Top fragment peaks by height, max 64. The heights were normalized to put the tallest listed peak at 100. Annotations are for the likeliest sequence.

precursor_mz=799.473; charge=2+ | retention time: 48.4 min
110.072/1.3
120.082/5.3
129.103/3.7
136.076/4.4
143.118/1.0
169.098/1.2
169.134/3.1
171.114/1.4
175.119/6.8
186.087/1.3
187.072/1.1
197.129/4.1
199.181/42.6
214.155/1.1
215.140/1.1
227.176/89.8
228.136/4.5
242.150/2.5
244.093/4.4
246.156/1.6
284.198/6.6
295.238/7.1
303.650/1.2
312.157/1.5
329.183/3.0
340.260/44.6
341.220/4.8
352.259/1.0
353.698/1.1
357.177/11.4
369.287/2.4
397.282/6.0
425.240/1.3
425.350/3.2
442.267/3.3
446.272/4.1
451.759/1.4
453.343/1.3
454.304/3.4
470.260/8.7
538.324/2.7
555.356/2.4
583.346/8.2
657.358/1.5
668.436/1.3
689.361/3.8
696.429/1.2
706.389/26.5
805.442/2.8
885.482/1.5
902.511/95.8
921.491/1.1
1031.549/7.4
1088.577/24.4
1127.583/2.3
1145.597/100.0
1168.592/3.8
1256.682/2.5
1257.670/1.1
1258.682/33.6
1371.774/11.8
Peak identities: Y immonium = 136.08 | int IG-CO = 143.12 | int PV-CO = 169.13 | int IG = 171.11 | y1 = 175.12 | int GE = 187.07 | int PV = 197.13 | a2 = 199.18 | b2 = 227.18 | int IGG = 228.14 | int GGE = 244.09 | y2 = 246.16 | int LIG = 284.20 | b3 = 340.26 | int LIGG = 341.22 | int IGGE = 357.18 | int LLIG = 397.28 | a4 = 425.35 | y4 = 446.27 | y8++ = 451.76 | b4 = 453.34 | int PVPYSL = 657.36 | a7 = 668.44 | y6-NH3 = 689.36 | b7 = 696.43 | y6 = 706.39 | y8-NH3 = 885.48 | y8 = 902.51 | y9 = 1031.55 | y10 = 1088.58 | y11-H2O = 1127.58 | y11 = 1145.60 | y12 = 1258.68 | y13 = 1371.77
Peptide call: ILLIGGEPVPYSLAR - confident, 99%
Modified residues: none; Chemical formula: C75H124N18O20; Calculated monoisotopic mass: 1596.9239 Da; Explained intensity: 88%; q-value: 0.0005; Protein: Glutathione synthetase (gshB, A0AA88Z735); Neutral mass: 1596.931 Da; Order taken from the database: P8-V9, P10-Y11, S12-L13

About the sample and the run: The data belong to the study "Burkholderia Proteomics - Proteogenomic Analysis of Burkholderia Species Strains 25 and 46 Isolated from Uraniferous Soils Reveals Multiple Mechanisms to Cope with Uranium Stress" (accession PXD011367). Derived from Burkholderia sp. H5.7(2011). Two Burkholderia strains isolated from uranium-contaminated soil were grown in microcosms with or without uranyl nitrate to study how they cope with uranium stress. Cell proteomes from treated and untreated cultures at day 1, the time of maximum uranium depletion, were compared by label-free shotgun proteomics alongside genome sequencing. Cell pellets lysed in SDS buffer with freeze-thaw and bead beating; SDS-PAGE lanes cut into four sections, in-gel trypsin digestion; nanoLC C18 60 min gradient, Q Exactive HF data-dependent MS/MS; three technical replicates. Experimental condition: strain: SRS-46; genome: SAMN08567954; material: cells; treatment: untreated (no uranium); dose: 0 µM uranium; time: 1 day; medium: 4 M medium with 0.04% yeast extract. The sample was digested using trypsin.